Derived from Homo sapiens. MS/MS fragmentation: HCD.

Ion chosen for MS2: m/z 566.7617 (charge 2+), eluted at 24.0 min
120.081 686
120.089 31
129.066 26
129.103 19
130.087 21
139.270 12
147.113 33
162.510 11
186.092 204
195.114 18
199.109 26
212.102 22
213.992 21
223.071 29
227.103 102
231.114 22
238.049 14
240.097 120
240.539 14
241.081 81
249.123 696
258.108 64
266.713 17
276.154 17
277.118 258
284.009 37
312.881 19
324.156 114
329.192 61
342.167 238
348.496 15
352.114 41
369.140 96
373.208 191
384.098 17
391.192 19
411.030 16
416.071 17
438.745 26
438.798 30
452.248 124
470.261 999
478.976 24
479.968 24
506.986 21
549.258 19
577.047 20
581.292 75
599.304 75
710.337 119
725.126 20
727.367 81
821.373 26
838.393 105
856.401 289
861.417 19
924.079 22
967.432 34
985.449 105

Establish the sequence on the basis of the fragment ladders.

The precursor, m/z 566.7617 with charge state 2+, has neutral mass 1131.509 Da.

y ladder from the C-terminus, baseline water + proton = 19.018:
y1 147.113: +128.095 = K
y2 276.154: +129.041 = E
y3 373.208: +97.054 = P
y4 470.261: +97.053 = P
y5 599.304: +129.043 = E
y6 727.367: +128.063 = Q
y7 856.401: +129.034 = E
y8 985.449: +129.048 = E
Remainder from the last y ion to MH+: 147.07 = F

The spectrum is assigned to FEEQEPPEK, calculated mass 1131.508 Da.

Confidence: confident, 99%
Fragment annotation:
470.261,y4
249.123,a2
120.081,Imm-F
856.401,y7
277.118,b2
373.208,y3
452.248,y4-H2O
240.097,internal EQ-H2O
710.337,y6-NH3
324.156,internal EPP
985.449,y8
838.393,y7-H2O
227.103,internal EP
727.367,y6
581.292,y5-H2O
599.304,y5
258.108,internal EQ
967.432,y8-H2O
147.113,y1
199.109,internal EP-CO
130.087,y1-NH3
129.103,y1-H2O
195.114,internal PP
276.154,y2